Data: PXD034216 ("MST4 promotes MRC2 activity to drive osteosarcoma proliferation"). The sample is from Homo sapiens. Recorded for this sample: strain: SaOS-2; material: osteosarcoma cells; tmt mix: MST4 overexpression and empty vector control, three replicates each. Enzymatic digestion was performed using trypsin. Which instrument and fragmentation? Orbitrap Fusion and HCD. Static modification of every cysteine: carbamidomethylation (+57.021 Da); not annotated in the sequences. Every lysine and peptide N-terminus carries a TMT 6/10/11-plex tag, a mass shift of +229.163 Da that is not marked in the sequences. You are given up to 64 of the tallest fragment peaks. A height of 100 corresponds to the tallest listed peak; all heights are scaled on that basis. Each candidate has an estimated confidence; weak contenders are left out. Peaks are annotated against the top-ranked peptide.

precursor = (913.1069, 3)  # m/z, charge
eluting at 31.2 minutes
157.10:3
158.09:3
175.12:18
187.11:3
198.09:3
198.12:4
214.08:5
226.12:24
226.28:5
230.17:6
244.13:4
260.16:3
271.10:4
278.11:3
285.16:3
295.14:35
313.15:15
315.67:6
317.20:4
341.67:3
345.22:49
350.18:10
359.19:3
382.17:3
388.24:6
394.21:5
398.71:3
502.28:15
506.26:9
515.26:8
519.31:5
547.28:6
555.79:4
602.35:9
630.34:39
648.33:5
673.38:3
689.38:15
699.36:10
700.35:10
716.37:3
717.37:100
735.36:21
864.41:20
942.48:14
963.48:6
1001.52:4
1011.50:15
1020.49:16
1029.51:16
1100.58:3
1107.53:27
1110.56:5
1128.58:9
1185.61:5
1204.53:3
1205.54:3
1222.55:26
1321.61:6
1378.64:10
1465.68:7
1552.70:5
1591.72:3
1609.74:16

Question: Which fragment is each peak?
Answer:
y1 +R: 175.12
y3 +GL: 345.22
y5 +SD: 547.28
y6 +T: 648.33
y7 +S: 735.36
y8 +E: 864.41
y9 +V: 963.48
y10 +G: 1020.49
y11 +S: 1107.53
y12 +D: 1222.55
y13 +V: 1321.61
y14 +G: 1378.64
y15 +S: 1465.68
y16 +S: 1552.70
y17 +G: 1609.74
b1 +S: 317.20
b2 +A: 388.24
b3 +N: 502.28
b4 +Q: 630.34
b5 +S: 717.37
b7 +PQ: 942.48
b8 +S: 1029.51
b9 +V: 1128.58
b10 +G: 1185.61
y1-NH3: 158.09
y12-H2O: 1204.53
y12-NH3: 1205.54
y17-H2O: 1591.72
b5-H2O: 699.36
b5-NH3: 700.35
b8-H2O: 1011.50
b9-H2O: 1110.56
a4: 602.35
a5: 689.38
a8: 1001.52
a9: 1100.58
VG internal: 157.10
SV internal: 187.11
PQ-CO internal: 198.12
PQ internal: 226.12
SVG internal: 244.13
QSP-H2O internal: 295.14
QSP internal: 313.15
intact tag: 230.17

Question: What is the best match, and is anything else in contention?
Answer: SANQSPQSVGSSGVDSGVESTSDGLR
Confidence: high, 99%

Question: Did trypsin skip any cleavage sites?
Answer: No, none.